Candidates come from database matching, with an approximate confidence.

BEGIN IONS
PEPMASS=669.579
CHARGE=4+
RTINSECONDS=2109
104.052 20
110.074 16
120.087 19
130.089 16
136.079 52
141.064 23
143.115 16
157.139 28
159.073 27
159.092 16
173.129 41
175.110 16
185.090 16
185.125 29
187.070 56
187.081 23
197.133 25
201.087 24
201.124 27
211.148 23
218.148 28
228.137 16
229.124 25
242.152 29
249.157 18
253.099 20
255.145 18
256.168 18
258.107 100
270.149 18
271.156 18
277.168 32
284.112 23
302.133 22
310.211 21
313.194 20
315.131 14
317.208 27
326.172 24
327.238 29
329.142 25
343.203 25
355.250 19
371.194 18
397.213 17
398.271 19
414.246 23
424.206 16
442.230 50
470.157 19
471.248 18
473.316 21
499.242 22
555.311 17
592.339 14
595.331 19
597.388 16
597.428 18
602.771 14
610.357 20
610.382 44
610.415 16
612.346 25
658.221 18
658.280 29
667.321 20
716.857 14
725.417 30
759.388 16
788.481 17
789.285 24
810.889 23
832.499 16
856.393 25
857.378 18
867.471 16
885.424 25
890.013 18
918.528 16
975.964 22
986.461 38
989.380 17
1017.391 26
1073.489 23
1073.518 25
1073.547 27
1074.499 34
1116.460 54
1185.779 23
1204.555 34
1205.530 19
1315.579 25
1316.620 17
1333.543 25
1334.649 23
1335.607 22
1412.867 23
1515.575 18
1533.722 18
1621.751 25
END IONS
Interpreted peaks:
218.15  y2+
473.32  y5+
610.36  y6+
885.42  y8+
986.46  y9+
1073.52  y10+
1204.56  y11+
602.77  y11++
1533.72  y14+
187.07  b2+
258.11  b3+
371.19  b4+
442.23  b5+
555.31  b6+
612.35  b7+
725.42  b8+
201.12  y2-NH3+
1315.58  y12-H2O+
658.28  y12-H2O++
159.07  a2+
104.05  imm(M)
110.07  imm(H)
First choice: GEAIALGIAQMSTVEMSTC[Carbamidomethyl]DHGVVAK [confident]
Elemental formula: C111H187N31O39S3

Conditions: Protein digestion was performed with trypsin.